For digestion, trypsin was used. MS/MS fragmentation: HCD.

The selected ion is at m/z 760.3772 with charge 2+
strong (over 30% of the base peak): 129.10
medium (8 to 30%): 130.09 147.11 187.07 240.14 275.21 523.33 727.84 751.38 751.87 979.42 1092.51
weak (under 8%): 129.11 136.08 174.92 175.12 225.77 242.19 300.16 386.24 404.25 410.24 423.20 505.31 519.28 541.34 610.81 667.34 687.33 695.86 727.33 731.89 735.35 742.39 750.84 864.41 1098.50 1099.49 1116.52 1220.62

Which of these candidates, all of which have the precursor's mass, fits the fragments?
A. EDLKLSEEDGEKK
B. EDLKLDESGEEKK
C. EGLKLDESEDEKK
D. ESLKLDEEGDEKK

EGLKLDESEDEKK, candidate C. Matched b and y ions per candidate: 6 for A, 6 for B, 17 for C and 7 for D.

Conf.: 99%
Matched peaks:
129.10 → y1-H2O+
1092.51 → y9+
979.42 → y8+
751.38 → prec-H2O++
275.21 → y2+
147.11 → y1+
187.07 → b2+
523.33 → b5-H2O+
751.87 → prec-NH3++
130.09 → y1-NH3+
864.41 → y7+
404.25 → y3+
410.24 → b4-H2O+
541.34 → b5+
1220.62 → y10+
300.16 → b3+
386.24 → y3-H2O+
667.34 → y11++
1098.50 → b10-H2O+
695.86 → y12++
735.35 → y6+
1116.52 → b10+
610.81 → y10++
1099.49 → b10-NH3+
519.28 → y4+
242.19 → int LK
687.33 → b12++